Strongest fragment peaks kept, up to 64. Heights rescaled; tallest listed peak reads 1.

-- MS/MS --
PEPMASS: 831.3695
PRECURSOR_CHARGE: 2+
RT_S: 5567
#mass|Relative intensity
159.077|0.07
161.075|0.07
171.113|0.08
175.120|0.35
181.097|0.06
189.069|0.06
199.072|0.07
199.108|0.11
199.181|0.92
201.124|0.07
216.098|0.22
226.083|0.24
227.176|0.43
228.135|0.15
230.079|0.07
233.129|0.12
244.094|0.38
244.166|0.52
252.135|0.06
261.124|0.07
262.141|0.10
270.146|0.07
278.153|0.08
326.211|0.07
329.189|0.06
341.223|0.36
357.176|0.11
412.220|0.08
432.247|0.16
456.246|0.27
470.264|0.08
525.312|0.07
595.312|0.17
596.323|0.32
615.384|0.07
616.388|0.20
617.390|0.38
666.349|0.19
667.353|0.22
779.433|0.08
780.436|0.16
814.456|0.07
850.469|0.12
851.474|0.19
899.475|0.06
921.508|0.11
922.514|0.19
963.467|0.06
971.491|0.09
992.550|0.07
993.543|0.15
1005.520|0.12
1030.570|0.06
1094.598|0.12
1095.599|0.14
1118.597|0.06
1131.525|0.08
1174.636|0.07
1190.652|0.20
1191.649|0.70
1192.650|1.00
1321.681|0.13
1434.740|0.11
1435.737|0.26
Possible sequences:
#1 GMNDLC(+57.02)GMDLVPDPK (85%)
Formula: C68H112N18O24S3 | Calculated mass: 1660.7259 Da | Bonds covered: 5 of 14 | Neutral mass: 1660.724 Da
Peak assignments: 161.075 (a2+) | 189.069 (b2+) | 244.166 (y2+) | 456.246 (y4+) | 971.491 (y9+) | 1131.525 (y10+)

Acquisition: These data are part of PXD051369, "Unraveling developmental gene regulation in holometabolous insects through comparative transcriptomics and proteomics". Sample origin: Bombyx mori. Conditions of this sample: material: whole animal; time: pupa, day 3 post-pupation; stage: pupa. Digest: trypsin. MS/MS on Orbitrap Exploris 480, fragmentation by HCD.